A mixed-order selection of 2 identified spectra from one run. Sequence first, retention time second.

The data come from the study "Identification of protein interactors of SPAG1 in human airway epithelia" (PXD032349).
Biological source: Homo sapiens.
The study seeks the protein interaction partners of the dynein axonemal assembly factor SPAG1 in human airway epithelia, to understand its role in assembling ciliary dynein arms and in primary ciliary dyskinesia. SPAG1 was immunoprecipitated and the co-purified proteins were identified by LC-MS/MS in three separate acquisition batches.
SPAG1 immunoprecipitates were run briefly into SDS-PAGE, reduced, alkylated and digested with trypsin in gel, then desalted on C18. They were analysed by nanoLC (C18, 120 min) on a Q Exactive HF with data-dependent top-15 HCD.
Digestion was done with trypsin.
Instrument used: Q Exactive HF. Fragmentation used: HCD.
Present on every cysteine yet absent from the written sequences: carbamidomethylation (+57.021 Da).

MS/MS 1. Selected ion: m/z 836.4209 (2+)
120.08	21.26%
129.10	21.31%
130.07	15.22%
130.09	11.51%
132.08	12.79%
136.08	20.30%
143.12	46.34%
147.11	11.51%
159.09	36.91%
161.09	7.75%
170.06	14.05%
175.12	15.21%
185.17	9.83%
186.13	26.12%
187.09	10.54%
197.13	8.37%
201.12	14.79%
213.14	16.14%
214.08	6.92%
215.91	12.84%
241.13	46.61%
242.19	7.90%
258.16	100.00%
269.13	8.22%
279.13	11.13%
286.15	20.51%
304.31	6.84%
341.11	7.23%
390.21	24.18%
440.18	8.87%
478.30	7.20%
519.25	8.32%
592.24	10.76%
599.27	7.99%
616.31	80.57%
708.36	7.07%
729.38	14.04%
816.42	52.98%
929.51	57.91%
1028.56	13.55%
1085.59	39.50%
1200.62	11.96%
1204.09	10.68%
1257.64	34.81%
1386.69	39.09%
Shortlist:
* WVEGN[Deamidated]GVLSLPEGTGR: very high, 99%
Ions assigned: 159.09 imm W, 175.12 y1, 201.12 internal LS, 258.16 a2, 286.15 b2, 390.21 y4, 519.25 y5, 599.27 y6-NH3, 616.31 y6, 729.38 y7, 816.42 y8, 929.51 y9, 1085.59 y11, 1200.62 y12, 1257.64 y13, 1386.69 y14
RT (min): 73.5

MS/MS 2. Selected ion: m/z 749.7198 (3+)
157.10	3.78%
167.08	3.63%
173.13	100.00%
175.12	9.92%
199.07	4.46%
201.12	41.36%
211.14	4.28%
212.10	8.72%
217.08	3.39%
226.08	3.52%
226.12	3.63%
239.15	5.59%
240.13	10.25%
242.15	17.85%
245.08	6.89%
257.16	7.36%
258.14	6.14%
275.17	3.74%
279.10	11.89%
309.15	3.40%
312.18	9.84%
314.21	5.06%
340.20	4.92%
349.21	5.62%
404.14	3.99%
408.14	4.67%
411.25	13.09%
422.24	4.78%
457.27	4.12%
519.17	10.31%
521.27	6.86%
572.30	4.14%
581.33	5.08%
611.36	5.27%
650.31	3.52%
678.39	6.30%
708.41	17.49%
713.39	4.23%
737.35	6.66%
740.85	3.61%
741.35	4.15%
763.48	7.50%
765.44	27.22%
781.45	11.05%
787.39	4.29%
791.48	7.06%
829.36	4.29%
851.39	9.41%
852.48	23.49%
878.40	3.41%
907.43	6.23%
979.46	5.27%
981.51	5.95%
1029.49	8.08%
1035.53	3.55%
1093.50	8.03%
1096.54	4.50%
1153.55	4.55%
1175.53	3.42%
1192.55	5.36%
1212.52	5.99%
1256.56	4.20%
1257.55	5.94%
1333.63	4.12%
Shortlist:
* TVLQKPNPLYNQNTDM[Oxidation]VQK: very high, 99%
Ions assigned: 173.13 a2, 201.12 b2, 257.16 y2-H2O, 258.14 y2-NH3, 275.17 y2, 309.15 internal PNP, 314.21 b3, 340.20 internal KPN, 422.24 internal PNPL, 457.27 y4-CH4SO, 521.27 y4, 572.30 y5-CH4SO, 737.35 y6, 781.45 b7, 787.39 y7-CH4SO, 851.39 y7, 979.46 y8, 1029.49 y9-CH4SO, 1093.50 y9, 1192.55 y10-CH4SO, 1256.56 y10, 1257.55 y10+i
RT (min): 41.6